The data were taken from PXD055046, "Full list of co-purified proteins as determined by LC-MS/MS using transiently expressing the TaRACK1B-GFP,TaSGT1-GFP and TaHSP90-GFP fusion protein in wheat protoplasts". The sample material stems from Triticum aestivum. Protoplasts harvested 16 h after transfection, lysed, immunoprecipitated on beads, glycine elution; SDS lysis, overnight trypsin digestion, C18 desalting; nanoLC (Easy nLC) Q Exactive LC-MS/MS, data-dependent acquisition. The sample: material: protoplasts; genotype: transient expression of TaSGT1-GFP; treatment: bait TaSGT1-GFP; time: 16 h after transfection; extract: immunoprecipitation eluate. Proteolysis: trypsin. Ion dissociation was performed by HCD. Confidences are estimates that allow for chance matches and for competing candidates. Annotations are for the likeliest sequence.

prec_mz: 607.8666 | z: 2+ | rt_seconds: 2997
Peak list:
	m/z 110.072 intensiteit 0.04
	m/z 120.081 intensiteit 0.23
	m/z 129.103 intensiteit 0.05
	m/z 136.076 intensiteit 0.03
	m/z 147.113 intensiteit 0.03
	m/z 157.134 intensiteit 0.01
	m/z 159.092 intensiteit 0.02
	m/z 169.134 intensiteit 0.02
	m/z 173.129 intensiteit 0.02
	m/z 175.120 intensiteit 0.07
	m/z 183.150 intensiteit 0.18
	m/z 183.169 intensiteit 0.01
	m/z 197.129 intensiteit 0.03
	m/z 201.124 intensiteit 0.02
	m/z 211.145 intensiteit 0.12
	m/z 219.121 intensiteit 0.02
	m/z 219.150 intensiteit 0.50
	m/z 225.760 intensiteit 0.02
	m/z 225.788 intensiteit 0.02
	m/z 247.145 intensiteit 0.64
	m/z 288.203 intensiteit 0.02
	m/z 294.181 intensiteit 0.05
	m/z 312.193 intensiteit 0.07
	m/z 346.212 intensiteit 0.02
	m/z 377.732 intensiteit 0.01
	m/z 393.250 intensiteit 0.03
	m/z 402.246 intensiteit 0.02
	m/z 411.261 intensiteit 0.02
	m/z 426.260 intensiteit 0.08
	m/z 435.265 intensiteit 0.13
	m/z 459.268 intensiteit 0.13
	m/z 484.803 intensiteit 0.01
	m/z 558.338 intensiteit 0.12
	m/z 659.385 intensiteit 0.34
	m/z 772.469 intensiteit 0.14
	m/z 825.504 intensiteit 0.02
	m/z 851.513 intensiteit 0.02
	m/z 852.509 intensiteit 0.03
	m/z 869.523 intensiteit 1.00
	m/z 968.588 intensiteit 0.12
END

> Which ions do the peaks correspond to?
[(175.120, "y1"), (288.203, "y2"), (402.246, "y4"), (459.268, "y5"), (558.338, "y6"), (659.385, "y7"), (772.469, "y8"), (869.523, "y9"), (435.265, "y9++"), (968.588, "y10"), (484.803, "y10++"), (247.145, "b2"), (346.212, "b3"), (377.732, "y8-H2O++"), (851.513, "y9-H2O"), (426.260, "y9-H2O++"), (219.150, "a2"), (169.134, "int VP-CO"), (173.129, "int TV-CO"), (183.150, "int PL-CO"), (197.129, "int VP"), (201.124, "int TV"), (211.145, "int PL"), (294.181, "int PLT-H2O"), (312.193, "int PLT"), (411.261, "int VPLT"), (120.081, "F immonium")]

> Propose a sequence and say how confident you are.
{"VFVPLTVGGGIR": 0.99}

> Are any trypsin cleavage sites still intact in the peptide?
The peptide contains none.

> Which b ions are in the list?
b2 and b3.